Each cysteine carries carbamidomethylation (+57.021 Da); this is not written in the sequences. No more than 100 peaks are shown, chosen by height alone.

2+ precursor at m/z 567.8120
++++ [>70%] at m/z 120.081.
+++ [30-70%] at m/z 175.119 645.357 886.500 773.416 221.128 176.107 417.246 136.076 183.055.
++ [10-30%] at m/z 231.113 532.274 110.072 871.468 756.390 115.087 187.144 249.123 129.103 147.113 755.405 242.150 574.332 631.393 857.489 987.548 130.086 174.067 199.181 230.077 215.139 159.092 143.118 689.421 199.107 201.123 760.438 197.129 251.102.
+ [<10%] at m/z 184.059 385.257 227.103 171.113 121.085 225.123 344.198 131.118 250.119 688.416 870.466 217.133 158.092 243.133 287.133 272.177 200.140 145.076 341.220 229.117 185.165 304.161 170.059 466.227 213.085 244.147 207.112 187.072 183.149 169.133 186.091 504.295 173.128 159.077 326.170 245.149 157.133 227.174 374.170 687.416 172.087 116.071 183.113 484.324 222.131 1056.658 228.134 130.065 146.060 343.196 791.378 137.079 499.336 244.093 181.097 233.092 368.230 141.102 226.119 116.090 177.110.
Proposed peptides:
1. FTLQLDIER | very high, 99%
Chemical formula: C51H83N13O16; Monoisotopic mass: 1133.6081 Da; Cleavages seen: 8 of 8; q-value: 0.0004; Order not fixed by the main ion series: none
Ions assigned:
| m/z | ion |
|---|---|
| 120.081 | immonium F |
| 121.085 | immonium F 13C |
| 158.092 | y1-NH3 |
| 175.119 | y1 |
| 187.144 | TL-CO internal |
| 197.129 | TL-H2O internal |
| 201.123 | LD-CO internal |
| 215.139 | TL internal |
| 221.128 | a2 |
| 222.131 | a2 13C |
| 225.123 | IE-H2O internal |
| 229.117 | LD internal |
| 231.113 | b2-H2O |
| 242.150 | LQ internal |
| 243.133 | IE internal |
| 249.123 | b2 |
| 287.133 | y2-NH3 |
| 304.161 | y2 |
| 343.196 | TLQ internal |
| 344.198 | b3-H2O |
| 417.246 | y3 |
| 532.274 | y4 |
| 645.357 | y5 |
| 755.405 | y6-H2O |
| 756.390 | y6-NH3 |
| 773.416 | y6 |
| 886.500 | y7 |
| 987.548 | y8 |

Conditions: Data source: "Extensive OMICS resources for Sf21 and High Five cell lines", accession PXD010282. Species in the dataset: Spodoptera frugiperda and Trichoplusia ni. Recorded for this sample: strain: Sf21; material: cells; extract: tryptic peptides, high pH reversed-phase prefractionated; method: MaxQuant Andromeda peak list, HCD FTMS. The protein sample was treated with trypsin for digestion. Multiply charged fragments may be listed at their singly charged m/z, since the data were charge-deconvoluted.